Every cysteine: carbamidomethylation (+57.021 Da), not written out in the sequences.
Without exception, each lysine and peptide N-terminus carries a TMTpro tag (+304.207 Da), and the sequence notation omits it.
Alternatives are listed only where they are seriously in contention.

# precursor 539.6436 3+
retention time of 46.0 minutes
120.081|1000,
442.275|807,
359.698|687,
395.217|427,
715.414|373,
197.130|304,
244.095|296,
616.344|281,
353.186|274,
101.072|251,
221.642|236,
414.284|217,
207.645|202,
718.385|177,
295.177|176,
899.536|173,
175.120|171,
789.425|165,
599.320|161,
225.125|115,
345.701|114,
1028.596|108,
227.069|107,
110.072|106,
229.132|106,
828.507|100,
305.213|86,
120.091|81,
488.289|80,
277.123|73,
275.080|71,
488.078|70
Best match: HFEALVQELAR (prob. 0.99)
Formula: C67[13C]7H118N18[15N]2O20; Mass error: +5.1 ppm; Share of listed intensity explained: 75%; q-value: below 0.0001; Protein's organism: Mus musculus; Order not fixed by the main ion series: E8-A10
Fragment ions: imm. F = 120.081 | b1 = 442.275 | b3++ = 359.698 | b4++ = 395.217 | y6 = 715.414 | y5 = 616.344 | imm. Q = 101.072 | b1++ = 221.642 | a1 = 414.284 | b3 = 718.385 | b2++ = 295.177 | y8 = 899.536 | y1 = 175.120 | b4 = 789.425 | y5-NH3 = 599.320 | imm. H = 110.072 | y2-NH3 = 229.132 | y7 = 828.507 | y4 = 488.289

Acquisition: Derived from Mus musculus. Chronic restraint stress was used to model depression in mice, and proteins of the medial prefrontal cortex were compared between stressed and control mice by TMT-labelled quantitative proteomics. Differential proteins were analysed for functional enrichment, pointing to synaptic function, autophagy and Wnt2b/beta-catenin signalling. Recorded for this sample: material: medial prefrontal cortex. Proteolysis: trypsin. Spectrometer: Orbitrap Fusion Lumos.